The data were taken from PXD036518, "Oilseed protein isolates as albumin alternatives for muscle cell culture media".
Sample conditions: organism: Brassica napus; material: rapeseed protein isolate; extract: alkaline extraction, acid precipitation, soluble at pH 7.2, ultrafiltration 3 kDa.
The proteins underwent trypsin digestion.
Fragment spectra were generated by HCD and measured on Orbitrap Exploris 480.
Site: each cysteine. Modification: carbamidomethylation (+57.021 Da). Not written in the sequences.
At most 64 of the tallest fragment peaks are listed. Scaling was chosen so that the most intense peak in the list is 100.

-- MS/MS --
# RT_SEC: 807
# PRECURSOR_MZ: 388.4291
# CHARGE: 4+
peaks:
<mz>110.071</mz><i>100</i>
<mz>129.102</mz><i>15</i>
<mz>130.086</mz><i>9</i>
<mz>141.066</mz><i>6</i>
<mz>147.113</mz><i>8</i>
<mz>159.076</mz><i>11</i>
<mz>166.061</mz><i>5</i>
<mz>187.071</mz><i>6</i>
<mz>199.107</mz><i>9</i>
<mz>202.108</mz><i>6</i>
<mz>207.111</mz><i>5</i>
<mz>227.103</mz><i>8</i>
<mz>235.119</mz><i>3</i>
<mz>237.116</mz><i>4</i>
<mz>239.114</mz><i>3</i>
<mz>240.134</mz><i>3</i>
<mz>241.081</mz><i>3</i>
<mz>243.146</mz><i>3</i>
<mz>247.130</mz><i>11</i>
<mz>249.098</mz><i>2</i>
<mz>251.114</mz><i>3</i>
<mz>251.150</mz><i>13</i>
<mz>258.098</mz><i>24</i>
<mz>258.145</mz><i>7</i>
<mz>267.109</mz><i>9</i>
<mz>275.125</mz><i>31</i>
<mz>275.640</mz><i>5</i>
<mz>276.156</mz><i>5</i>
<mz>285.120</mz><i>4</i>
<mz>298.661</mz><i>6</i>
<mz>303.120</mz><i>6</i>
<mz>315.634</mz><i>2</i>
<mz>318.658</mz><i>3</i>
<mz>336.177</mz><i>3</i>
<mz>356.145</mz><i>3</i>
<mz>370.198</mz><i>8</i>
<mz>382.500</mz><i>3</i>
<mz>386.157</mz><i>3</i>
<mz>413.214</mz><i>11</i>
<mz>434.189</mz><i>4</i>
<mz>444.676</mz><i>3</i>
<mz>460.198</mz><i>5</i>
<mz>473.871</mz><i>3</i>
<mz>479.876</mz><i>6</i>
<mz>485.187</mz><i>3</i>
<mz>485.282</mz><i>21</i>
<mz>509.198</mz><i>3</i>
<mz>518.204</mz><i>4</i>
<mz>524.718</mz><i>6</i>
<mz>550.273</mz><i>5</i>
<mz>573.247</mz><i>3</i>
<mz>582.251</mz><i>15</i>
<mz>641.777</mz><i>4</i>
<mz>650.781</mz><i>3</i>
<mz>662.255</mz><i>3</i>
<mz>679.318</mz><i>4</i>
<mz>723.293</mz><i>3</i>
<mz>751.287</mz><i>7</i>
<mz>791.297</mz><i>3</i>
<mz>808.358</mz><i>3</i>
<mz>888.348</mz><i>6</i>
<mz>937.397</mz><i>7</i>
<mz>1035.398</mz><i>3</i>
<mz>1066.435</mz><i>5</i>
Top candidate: IHHPEEEEHHEK
Probability: 0.99
Modified residues: none | Chemical formula: C66H95N21O23 | Monoisotopic mass: 1549.6910 Da | Explained intensity: 68% | Precursor neutral mass: 1549.687 Da
Peak annotations: 110.071 immonium H; 129.102 y1-H2O; 130.086 y1-NH3; 147.113 y1; 199.107 int(PE-CO); 207.111 y3++; 227.103 int(PE); 235.119 int(HP); 239.114 int(EH-CO); 247.130 int(HH-CO); 249.098 int(EH-H2O); 251.150 b2; 258.145 y2-H2O; 267.109 int(EH); 275.125 int(HH); 275.640 y4++; 276.156 y2; 356.145 int(PEE); 370.198 b3-H2O; 413.214 y3; 434.189 y10+++; 460.198 y7-H2O++; 479.876 y11+++; 485.187 int(PEEE); 524.718 y8-H2O++; 550.273 y4; 573.247 y9-H2O++; 582.251 y9++; 641.777 y10-H2O++; 650.781 y10++; 679.318 y5; 751.287 int(PEEEEH); 808.358 y6; 937.397 y7; 1066.435 y8